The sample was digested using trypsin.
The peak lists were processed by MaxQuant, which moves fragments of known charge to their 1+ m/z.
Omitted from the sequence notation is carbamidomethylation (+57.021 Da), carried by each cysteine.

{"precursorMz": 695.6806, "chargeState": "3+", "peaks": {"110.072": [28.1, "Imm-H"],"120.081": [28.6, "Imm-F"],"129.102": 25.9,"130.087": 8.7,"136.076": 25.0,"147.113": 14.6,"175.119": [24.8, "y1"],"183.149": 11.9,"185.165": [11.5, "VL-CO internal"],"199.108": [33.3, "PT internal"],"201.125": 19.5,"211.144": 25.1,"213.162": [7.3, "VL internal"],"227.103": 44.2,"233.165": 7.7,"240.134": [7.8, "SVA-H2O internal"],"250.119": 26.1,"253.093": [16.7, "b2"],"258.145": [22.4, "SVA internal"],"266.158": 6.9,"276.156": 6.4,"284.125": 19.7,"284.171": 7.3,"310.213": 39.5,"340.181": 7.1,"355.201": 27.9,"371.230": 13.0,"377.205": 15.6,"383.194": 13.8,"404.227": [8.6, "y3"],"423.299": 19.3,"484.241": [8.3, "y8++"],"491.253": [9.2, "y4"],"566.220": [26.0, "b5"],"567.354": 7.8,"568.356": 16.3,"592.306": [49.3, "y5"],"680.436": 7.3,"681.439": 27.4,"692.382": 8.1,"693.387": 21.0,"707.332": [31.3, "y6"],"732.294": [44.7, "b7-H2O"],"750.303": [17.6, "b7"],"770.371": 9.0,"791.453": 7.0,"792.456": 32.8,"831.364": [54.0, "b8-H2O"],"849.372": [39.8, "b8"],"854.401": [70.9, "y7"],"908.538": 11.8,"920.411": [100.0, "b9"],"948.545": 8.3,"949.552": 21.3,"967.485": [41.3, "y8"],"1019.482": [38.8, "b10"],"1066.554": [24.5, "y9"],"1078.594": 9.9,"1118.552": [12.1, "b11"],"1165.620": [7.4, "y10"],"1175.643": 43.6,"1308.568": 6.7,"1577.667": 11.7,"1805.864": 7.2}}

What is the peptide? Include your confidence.
HDPTDPSVAVVLFDTSTQR, probability 99%